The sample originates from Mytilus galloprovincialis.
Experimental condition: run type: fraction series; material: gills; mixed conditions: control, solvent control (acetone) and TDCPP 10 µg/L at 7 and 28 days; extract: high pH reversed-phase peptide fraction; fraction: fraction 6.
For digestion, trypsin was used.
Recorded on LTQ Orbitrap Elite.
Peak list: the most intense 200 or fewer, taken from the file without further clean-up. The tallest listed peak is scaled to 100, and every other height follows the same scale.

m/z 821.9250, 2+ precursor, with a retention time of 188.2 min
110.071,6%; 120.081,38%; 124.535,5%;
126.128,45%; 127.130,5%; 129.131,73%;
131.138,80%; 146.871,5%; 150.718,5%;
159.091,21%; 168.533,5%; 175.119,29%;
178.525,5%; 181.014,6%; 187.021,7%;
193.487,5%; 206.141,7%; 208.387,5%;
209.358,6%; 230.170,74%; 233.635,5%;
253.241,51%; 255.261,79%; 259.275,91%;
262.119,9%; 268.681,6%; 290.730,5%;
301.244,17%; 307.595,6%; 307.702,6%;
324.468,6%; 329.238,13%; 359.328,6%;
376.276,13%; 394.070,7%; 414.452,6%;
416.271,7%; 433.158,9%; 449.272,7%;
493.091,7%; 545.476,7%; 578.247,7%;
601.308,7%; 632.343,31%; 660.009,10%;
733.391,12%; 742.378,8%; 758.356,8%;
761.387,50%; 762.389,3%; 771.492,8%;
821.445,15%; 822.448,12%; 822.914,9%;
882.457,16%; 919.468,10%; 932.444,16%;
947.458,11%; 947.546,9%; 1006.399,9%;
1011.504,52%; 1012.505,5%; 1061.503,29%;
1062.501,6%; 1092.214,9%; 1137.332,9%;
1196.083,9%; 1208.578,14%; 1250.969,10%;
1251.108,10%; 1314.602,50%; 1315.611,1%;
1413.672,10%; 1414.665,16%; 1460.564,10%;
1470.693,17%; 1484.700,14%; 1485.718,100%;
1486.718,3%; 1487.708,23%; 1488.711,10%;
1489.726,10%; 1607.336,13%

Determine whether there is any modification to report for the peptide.
Yes. What should be reported: a TMT 6/10/11-plex tag on the N-terminus.

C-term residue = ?
Arginine, i.e. R.

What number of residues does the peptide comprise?
Its length is 11 residues.

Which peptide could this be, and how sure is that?
* (tmt)-VSTDEWNFFLR	almost certain

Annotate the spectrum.
120.081 immonium F, 126.128 tag reporter, 127.130 tag reporter, 129.131 tag reporter, 131.138 tag reporter, 159.091 immonium W, 175.119 y1, 230.170 intact tag, 301.244 a1, 329.238 b1, 416.271 b2, 433.158 STDE internal, 632.343 b4, 733.391 a5, 761.387 b5, 762.389 b5+i, 882.457 y6, 919.468 a6, 947.458 b6, 1011.504 y7, 1012.505 y7+i, 1061.503 b7, 1062.501 b7+i, 1208.578 b8, 1314.602 y10, 1315.611 y10+i

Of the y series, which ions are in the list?
y1, y6, y7 and y10.

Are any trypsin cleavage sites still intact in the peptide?
There are none.

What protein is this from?
Dynein heavy chain, axonemal (MGAL_10B071738, A0A8B6E1I1), residues 3392 to 3402.